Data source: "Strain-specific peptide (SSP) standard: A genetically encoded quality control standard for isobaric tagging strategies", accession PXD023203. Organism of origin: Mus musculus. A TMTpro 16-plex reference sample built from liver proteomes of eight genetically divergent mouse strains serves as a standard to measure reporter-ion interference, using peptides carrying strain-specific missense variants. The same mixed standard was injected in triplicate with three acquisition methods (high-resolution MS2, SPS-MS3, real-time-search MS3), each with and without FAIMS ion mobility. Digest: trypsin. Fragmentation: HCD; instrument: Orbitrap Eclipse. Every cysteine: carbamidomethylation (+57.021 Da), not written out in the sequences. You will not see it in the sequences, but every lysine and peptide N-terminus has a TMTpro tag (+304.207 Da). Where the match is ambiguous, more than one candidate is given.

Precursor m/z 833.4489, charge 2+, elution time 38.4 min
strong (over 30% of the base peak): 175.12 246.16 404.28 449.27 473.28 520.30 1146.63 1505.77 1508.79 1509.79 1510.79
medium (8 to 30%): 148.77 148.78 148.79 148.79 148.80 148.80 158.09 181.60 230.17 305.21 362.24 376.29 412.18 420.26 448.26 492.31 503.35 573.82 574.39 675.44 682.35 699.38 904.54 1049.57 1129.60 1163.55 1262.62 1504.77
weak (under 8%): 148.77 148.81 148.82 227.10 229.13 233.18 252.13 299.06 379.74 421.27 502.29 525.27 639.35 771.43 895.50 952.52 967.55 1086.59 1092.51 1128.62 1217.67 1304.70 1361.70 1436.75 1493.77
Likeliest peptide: VVATTQMQAADAR
Conf.: confident, 99%
Mods: only the fixed ones; Molecular formula: C63[13C]7H121N19[15N]2O23S; Calculated monoisotopic mass: 1664.8840 Da; Precursor mass error: -0.5 ppm; Explained intensity: 30%; Backbone bonds with an ion: 7 of 12; From protein: Aminopeptidase N (Anpep, P97449); Species: Mus musculus; Precursor neutral mass: 1664.883 Da; Order not shown by the fragments: T5-Q6, M7-D11
Explained peaks:
ion	m/z
y2+	246.16
b1+	404.28
y1+	175.12
a1+	376.29
cleaved tag	305.21
y12+	1262.62
b2+	503.35
b3+	574.39
y11+	1163.55
b6+	904.54
b4+	675.44
y1-NH3+	158.09
y2-NH3+	229.13
y10+	1092.51
Probably co-isolated: GSAPPGPVPEGQIR (2+, m/z 833.47): b2+ 449.27, y4+ 473.28, b3+ 520.30, y6+ 699.38, b6+ 771.43, y8+ 895.50, y9+ 952.52, b8+ 967.55, y10+ 1049.57, y11+ 1146.63, y12+ 1217.67, y13+ 1304.70